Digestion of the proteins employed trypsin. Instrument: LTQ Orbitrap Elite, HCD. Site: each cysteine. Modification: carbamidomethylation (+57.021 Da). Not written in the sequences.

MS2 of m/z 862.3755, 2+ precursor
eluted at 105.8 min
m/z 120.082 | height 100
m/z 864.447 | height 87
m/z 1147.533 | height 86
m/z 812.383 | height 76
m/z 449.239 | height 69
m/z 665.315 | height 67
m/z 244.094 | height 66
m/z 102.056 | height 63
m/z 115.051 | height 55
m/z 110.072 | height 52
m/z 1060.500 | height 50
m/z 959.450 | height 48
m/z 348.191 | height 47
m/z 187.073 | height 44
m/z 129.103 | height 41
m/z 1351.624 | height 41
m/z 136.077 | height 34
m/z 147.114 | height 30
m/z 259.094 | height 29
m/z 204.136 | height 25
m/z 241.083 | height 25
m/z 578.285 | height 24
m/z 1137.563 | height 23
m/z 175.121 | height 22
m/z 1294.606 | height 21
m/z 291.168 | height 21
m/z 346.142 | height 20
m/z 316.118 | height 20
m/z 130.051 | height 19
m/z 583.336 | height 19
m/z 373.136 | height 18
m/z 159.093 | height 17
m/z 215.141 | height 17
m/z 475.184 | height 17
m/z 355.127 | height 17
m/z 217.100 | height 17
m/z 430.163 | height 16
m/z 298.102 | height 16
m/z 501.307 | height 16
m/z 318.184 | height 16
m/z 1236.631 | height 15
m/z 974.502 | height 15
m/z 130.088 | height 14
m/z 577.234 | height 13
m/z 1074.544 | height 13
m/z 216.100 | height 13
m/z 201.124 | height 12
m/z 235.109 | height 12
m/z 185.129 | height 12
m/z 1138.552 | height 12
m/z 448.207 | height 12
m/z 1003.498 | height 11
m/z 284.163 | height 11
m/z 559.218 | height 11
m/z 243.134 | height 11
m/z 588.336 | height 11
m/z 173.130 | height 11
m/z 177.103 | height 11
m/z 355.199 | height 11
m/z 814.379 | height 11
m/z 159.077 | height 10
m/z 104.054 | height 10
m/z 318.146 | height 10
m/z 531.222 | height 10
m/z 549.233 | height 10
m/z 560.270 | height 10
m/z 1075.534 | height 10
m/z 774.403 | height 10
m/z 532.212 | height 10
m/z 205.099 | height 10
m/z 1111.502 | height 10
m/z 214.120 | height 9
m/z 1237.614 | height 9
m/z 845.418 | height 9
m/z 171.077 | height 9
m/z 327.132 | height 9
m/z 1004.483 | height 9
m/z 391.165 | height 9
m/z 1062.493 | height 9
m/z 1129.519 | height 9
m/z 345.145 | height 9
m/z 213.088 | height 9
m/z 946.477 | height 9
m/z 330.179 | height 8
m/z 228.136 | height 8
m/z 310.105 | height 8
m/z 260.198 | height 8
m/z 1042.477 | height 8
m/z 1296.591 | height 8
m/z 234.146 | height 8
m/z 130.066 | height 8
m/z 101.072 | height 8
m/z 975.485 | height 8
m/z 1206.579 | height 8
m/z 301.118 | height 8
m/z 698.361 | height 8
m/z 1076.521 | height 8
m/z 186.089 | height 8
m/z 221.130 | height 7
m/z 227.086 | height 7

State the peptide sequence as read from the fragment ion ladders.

Converting the precursor at m/z 862.3755 (2+) to neutral mass gives 1722.736 Da.

The y series is read from the C-terminus and starts from water plus a proton (19.018):
y1 147.114: +128.096 = K
y2 204.136: +57.022 = G
y3 291.168: +87.032 = S
y4 348.191: +57.023 = G
y5 449.239: +101.048 = T
y6 578.285: +129.046 = E
y7 665.315: +87.030 = S
y8 812.383: +147.068 = F
y9 959.450: +147.067 = F
y10 1060.500: +101.050 = T
y11 1147.533: +87.033 = S
y12 1294.606: +147.073 = F
y13 1351.624: +57.018 = G
Beyond the last y ion, up to the whole peptide (MH+): 372.12 = a gap, not read here

b series, N-terminal residue first, counted from a proton (1.007):
b(n) 115.051: +114.044 = possibly N, or G + G
b(n) 244.094: +129.043 = E
b(n) 373.136: +129.042 = E
b(n) 430.163: +57.027 = G
b(n) 577.234: +147.071 = F

From these steps alone: [114.044]EEGFSTFFSETGSGK.

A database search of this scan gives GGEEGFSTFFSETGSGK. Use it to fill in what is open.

The gap of 114.044 is GG, calculated 114.043.
Peptide mass: 1722.737 Da (calculated).

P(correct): 90%
Explained peaks: imm(E) 102.056, b2+ 115.051, imm(F) 120.082, y1-H2O+ 129.103, y1-NH3+ 130.088, y1+ 147.114, int(TG) 159.077, int(GF-CO) 177.103, int(GE) 187.073, y2+ 204.136, int(GF) 205.099, a3+ 216.100, int(FS-H2O) 217.100, int(FS) 235.109, int(EE-H2O) 241.083, b3+ 244.094, int(EE) 259.094, y3+ 291.168, int(GEE) 316.118, y4-H2O+ 330.179, a4+ 345.145, y4+ 348.191, b4-H2O+ 355.127, b4+ 373.136, b5+ 430.163, y5+ 449.239, a6+ 549.233, b6-H2O+ 559.218, y6-H2O+ 560.270, b6+ 577.234, y6+ 578.285, y7+ 665.315, y8+ 812.383, y9+ 959.450, y10+ 1060.500, y11-H2O+ 1129.519, y11+ 1147.533, y12+ 1294.606, y13+ 1351.624